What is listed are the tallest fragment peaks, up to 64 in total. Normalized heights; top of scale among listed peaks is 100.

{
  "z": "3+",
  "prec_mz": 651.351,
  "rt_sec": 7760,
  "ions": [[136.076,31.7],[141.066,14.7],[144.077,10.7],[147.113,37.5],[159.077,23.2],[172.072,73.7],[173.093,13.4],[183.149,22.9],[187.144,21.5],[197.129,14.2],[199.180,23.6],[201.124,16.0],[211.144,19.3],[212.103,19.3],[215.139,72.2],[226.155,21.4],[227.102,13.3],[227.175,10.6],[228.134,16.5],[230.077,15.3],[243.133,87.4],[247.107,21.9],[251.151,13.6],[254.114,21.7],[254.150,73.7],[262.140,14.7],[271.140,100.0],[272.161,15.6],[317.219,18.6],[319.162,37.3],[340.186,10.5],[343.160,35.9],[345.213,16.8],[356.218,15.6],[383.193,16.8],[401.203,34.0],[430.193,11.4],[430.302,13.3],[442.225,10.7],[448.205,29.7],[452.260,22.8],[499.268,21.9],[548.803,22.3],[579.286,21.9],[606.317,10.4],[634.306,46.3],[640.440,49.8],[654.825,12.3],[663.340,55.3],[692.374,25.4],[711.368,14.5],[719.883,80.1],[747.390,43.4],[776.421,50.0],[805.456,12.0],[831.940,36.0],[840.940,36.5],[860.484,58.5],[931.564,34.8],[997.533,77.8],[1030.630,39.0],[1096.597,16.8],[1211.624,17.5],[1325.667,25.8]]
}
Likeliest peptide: GTIEILNDVHLIK(cm)EGDK
Conf.: moderate, 75%
Could also be: none in contention
Neutral mass: 1951.031 Da
Fragment annotation: 141.066 [b2-H2O]; 147.113 [y1]; 159.077 [b2]; 187.144 [internal TI-CO]; 197.129 [internal TI-H2O]; 199.180 [internal IL-CO]; 215.139 [internal TI]; 227.175 [internal IL]; 228.134 [internal LN]; 230.077 [internal ND]; 243.133 [internal IE]; 251.151 [internal HL]; 254.150 [b3-H2O]; 262.140 [y2]; 272.161 [b3]; 319.162 [y3]; 343.160 [internal LND]; 356.218 [internal IEI]; 383.193 [b4-H2O]; 401.203 [b4]; 430.193 [y4-H2O]; 448.205 [y4]; 499.268 [y8^2]; 548.803 [y9^2]; 606.317 [y10^2]; 634.306 [y5]; 654.825 [y11-NH3^2]; 663.340 [y11^2]; 711.368 [y12-NH3^2]; 719.883 [y12^2]; 747.390 [y6]; 776.421 [y13^2]; 831.940 [y14-H2O^2]; 840.940 [y14^2]; 860.484 [y7]; 997.533 [y8]; 1096.597 [y9]; 1211.624 [y10]; 1325.667 [y11]

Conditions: Species in the dataset: Caenorhabditis elegans and Homo sapiens. Peptides were generated by digestion with trypsin. Acquisition details: instrument Q Exactive HF, fragmentation HCD.